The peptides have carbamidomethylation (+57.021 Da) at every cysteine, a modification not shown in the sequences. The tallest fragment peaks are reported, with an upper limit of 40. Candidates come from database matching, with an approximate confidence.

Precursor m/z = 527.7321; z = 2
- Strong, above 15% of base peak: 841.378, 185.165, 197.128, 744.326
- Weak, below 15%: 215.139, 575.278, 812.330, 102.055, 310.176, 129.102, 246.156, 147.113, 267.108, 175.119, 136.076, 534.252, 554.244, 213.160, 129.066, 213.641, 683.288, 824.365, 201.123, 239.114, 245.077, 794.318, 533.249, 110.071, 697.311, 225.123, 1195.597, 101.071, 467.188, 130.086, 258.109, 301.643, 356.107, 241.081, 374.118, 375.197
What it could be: {"EIEEDEYK": "near certain, 99%"}
Modified residues: none
Elemental formula: C45H67N9O20
Theoretical neutral mass: 1053.4502 Da
Backbone bonds with an ion: 5 of 7
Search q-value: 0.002
Assigned peaks:
m/z 102.055: a1
m/z 129.102: y1-H2O
m/z 130.086: y1-NH3
m/z 136.076: imm. Y
m/z 147.113: y1
m/z 215.139: a2
m/z 225.123: b2-H2O
m/z 310.176: y2
m/z 356.107: EED-H2O internal
m/z 374.118: EED internal
m/z 554.244: y4
m/z 683.288: y5
m/z 794.318: y6-H2O
m/z 812.330: y6

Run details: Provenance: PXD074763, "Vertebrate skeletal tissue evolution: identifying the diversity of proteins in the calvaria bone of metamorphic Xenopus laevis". The sample was prepared from Xenopus laevis. Sample conditions: material: calvaria bone (frontoparietal); time: stage NF60 (metamorphic tadpole). The peptides come from proteins digested with trypsin. Analysis was carried out on Q Exactive HF-X. Fragment peaks have been charge-reduced to 1+ wherever their charge could be determined.